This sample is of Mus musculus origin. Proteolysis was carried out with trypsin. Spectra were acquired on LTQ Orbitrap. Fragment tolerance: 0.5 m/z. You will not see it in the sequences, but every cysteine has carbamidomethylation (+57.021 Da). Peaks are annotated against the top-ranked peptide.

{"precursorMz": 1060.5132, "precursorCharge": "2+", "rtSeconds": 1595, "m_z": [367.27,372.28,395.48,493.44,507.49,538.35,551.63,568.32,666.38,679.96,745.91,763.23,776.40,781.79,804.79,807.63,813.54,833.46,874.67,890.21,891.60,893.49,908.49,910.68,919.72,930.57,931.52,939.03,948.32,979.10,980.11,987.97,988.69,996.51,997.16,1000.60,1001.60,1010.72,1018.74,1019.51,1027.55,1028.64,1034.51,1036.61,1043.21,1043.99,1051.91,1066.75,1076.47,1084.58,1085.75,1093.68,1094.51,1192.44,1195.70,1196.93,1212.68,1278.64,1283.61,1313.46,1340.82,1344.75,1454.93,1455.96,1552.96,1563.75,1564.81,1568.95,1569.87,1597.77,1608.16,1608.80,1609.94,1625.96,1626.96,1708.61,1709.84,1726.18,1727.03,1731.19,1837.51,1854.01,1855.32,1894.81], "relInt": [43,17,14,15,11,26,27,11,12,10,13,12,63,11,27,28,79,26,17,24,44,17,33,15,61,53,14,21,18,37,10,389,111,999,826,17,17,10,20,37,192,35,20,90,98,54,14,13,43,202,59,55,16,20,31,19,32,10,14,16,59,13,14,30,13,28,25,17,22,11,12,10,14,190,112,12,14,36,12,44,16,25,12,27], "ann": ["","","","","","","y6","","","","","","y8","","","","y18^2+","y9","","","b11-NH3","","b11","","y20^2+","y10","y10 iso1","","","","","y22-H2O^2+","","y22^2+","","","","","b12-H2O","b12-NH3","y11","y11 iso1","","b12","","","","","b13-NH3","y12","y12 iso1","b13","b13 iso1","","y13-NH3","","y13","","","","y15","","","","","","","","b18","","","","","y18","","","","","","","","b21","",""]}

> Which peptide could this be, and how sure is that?
1. GAPGPDGNNGAQGPPGPQGVQGGK(+6) [almost certain, 99%]

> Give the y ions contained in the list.
y6, y8, y9, y10, y11, y12, y13, y15, y18, y20 and y22.

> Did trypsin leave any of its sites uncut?
The peptide contains none.

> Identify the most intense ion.
m/z 996.51 is identified as y22^2+, representing the last 22 residues (PGPDGNNGAQGPPGPQGVQGGK), charge 2+.